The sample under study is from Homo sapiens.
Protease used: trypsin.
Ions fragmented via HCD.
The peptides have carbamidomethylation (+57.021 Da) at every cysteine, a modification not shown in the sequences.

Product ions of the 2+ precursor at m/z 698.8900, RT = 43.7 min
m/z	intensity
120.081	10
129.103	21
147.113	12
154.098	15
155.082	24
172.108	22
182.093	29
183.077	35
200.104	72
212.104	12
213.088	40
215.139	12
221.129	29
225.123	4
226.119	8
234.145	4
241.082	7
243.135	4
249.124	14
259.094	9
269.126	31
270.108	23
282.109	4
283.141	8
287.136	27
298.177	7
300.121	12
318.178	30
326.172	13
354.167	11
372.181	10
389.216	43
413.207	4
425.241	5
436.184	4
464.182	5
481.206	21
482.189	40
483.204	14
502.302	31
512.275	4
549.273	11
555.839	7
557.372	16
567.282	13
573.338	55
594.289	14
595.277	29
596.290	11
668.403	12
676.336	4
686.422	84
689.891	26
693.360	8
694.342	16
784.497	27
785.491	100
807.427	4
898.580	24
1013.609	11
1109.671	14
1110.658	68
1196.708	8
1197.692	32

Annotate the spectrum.
y1 147.113, y3 318.178, y4 389.216, y5 502.302, y6 573.338, y7 686.422, y8 785.491, y9 898.580, y10 1013.609, y11 1110.658, y12 1197.692, b2 200.104, b3 287.136, y1-H2O 129.103, b2-H2O 182.093, b2-NH3 183.077, b3-H2O 269.126, b3-NH3 270.108, b5-H2O 481.206, b5-NH3 482.189, b6-H2O 594.289, b6-NH3 595.277, b7-H2O 693.360, b7-NH3 694.342, b8-NH3 807.427, a2 172.108, p-H2O 2+ 689.891, internal-PN[Deamidated] 213.088, internal-SPN[Deamidated]-H2O 282.109, internal-SPN[Deamidated] 300.121, internal-PN[Deamidated]I 326.172, internal-SPN[Deamidated]I 413.207, internal-PN[Deamidated]IV 425.241

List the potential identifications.
QASPN[Deamidated]IVIALAGNK [strong, 90%]

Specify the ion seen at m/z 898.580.
The signal at m/z 898.580 corresponds to y9, namely the last 9 residues (IVIALAGNK), charge 1+.

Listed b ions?
b2 and b3.

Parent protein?
Ras-related protein Rab-5C (RAB5C, P51148), residues 122 to 135.

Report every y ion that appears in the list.
y1, y3, y4, y5, y6, y7, y8, y9, y10, y11 and y12.